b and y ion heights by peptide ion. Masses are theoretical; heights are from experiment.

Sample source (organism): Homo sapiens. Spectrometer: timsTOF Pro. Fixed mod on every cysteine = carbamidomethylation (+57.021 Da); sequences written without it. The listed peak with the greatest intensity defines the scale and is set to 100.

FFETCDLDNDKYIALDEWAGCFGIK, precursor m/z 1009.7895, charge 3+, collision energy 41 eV
317.218	49	y3
525.234	26	b4
648.308	100	y11++
681.339	67	y6
693.288	65	b11++
752.376	41	y7
885.948	12	y15++
923.422	12	b15++
938.455	49	y8
1057.996	64	y18++
1067.498	28	y9
1174.015	11	b19++
1182.525	52	y10
1252.067	47	y21++
1295.609	32	y11
1302.591	11	y22++
1367.112	40	y23++
1661.715	26	b13

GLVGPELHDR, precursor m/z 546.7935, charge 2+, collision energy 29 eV
270.181	40	b3
290.146	42	y2
427.205	33	y3
540.289	23	y4
669.331	29	y5
766.384	100	y6
823.406	84	y7
922.474	37	y8

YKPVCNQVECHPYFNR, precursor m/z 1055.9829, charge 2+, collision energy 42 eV
289.162	100	y2
696.346	12	y5
1118.530	24	b9
1122.479	38	y8
1221.547	13	y9

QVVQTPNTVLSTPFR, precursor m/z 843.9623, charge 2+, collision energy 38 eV
228.134	100	b2
327.203	75	b3
419.240	60	y3
455.261	10	b4
520.288	27	y4
556.309	61	b5
607.320	29	y5
720.404	28	y6
868.452	20	b8
1034.563	49	y9
1131.616	38	y10
1232.663	25	y11
1360.722	34	y12
1459.790	21	y13
1558.859	11	y14

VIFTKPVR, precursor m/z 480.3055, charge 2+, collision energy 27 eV
213.160	58	b2
274.187	62	y2
360.228	34	b3
371.240	89	y3
499.335	69	y4
600.383	79	y5
747.451	100	y6
860.535	90	y7

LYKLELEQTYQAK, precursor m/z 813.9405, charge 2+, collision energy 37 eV
218.150	39	y2
346.208	61	y3
405.250	43	b3
509.272	22	y4
518.334	100	b4
610.320	19	y5
647.376	36	b5
738.378	24	y6
760.460	26	b6
867.421	68	y7
889.503	41	b7
980.505	54	y8
1017.562	46	b8
1109.547	50	y9
1118.609	13	b9
1222.631	63	y10
1281.672	21	b10
1350.726	55	y11
1409.731	32	b11
1480.768	48	b12
1513.790	9	y12

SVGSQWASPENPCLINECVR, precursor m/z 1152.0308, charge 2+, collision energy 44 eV
434.218	100	y3
459.220	28	b5
563.261	10	y4
645.299	98	b6
677.304	10	y5
716.336	24	b7
803.368	72	b8
903.472	84	y7
1029.464	13	b10
1143.506	47	b11
1160.555	38	y9
1240.559	45	b12
1274.598	10	y10
1500.693	23	y12
1513.674	42	b14
1587.725	10	y13
1658.762	24	y14

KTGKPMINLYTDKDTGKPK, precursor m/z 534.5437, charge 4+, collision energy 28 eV
244.166	54	y2
378.725	95	b7++
387.229	56	y7++
415.266	47	b4
429.282	72	y4
435.747	58	b8++
495.267	100	y9++
530.330	78	y5
576.798	40	y10++
643.360	65	b6
645.357	38	y6
690.362	83	y12++
756.444	23	b7
803.419	46	b14++
812.424	26	y14++
860.951	43	y15++
888.479	54	y8
989.526	48	y9
1146.634	11	b10
1152.589	24	y10
1265.674	33	y11
1379.717	10	y12

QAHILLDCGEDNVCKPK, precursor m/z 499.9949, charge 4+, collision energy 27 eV
337.162	92	b3
372.261	52	y3
396.224	79	b7++
450.246	77	b4
523.750	100	y9++
532.291	54	y4
563.330	14	b5
603.766	27	y10++
631.360	58	y5
661.279	92	y11++
745.403	77	y6
791.441	58	b7
860.429	56	y7
1046.494	49	y9

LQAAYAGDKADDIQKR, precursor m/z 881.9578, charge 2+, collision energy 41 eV
384.224	16	b4
431.272	93	y3
544.357	74	y4
547.287	39	b5
659.383	54	y5
675.346	67	b7
774.410	71	y6
790.373	100	b8
845.448	49	y7
973.543	29	y8
1104.532	16	b11
1145.591	39	y10
1216.628	77	y11
1219.559	30	b12
1332.643	30	b13
1379.691	35	y12
1450.729	28	y13
1521.766	33	y14